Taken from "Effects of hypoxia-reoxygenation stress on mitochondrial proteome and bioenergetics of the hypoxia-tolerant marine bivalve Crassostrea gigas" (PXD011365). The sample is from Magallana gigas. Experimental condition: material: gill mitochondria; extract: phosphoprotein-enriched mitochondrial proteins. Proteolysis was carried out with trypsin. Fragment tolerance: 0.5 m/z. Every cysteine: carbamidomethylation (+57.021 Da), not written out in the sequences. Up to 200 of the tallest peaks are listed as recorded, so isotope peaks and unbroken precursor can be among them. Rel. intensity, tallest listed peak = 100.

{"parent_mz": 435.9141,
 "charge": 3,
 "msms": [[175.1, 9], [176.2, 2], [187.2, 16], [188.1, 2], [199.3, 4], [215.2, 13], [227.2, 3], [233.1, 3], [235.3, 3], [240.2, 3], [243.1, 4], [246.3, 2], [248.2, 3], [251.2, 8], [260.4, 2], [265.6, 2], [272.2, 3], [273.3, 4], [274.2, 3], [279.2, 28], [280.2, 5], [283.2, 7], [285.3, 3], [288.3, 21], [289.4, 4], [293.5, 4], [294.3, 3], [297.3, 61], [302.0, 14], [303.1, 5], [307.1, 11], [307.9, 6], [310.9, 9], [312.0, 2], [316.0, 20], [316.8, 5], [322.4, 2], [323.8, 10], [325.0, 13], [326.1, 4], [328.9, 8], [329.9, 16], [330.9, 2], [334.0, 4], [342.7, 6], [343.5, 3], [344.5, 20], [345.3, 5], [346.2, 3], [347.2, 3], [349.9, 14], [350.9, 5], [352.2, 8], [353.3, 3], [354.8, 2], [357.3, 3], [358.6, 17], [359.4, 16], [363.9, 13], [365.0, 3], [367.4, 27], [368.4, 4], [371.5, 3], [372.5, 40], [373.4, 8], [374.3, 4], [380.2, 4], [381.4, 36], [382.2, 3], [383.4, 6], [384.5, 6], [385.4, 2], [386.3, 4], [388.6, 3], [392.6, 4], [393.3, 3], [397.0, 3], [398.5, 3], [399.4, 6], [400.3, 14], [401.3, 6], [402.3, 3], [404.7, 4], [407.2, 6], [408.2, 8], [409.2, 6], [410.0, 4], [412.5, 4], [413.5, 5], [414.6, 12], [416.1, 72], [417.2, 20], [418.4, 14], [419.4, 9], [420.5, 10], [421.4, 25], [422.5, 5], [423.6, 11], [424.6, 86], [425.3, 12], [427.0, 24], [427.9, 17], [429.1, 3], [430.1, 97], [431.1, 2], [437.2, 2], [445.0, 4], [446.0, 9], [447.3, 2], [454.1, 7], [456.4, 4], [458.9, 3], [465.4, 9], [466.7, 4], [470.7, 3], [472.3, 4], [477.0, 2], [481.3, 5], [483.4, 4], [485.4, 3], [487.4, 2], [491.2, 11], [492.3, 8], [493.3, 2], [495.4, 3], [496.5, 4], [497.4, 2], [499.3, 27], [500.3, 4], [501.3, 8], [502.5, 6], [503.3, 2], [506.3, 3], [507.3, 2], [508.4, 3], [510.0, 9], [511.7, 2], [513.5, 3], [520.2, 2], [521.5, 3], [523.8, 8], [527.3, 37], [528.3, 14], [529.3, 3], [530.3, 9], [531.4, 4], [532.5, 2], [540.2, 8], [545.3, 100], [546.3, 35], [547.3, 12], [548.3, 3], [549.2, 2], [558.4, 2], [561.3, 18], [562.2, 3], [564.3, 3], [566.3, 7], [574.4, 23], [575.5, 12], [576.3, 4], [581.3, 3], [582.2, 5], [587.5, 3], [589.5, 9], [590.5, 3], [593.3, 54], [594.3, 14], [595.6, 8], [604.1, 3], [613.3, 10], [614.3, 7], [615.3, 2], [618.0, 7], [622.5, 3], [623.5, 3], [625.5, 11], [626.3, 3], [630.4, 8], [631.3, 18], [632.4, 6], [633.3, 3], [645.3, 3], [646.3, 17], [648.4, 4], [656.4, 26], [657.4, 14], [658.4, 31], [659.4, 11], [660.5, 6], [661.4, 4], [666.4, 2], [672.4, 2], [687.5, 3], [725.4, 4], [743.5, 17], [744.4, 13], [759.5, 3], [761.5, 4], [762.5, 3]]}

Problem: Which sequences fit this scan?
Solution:
- KRDFTLEQLR | 99%

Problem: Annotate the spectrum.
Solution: 175.1 -> y1, 288.3 -> y2, 325.0 -> b5^2+, 329.9 -> y5^2+, 381.4 -> b6^2+, 400.3 -> b3, 416.1 -> y3, 417.2 -> y3 M+1, 430.1 -> p-H2O^3+, 446.0 -> b7^2+, 510.0 -> b8^2+, 545.3 -> y4, 546.3 -> y4 M+1, 589.5 -> y9^2+, 648.4 -> b5, 658.4 -> y5, 659.4 -> y5 M+1

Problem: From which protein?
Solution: Cytochrome b5 heme-binding domain-containing protein (A0A8W8L5J0), residues 60 to 69 (other genes whose proteins hold it: 1).

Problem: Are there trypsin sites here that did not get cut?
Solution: 2 skipped, after K1 and R2.

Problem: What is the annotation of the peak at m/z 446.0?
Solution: m/z 446.0 = b7^2+; the first 7 residues (KRDFTLE), charge 2+.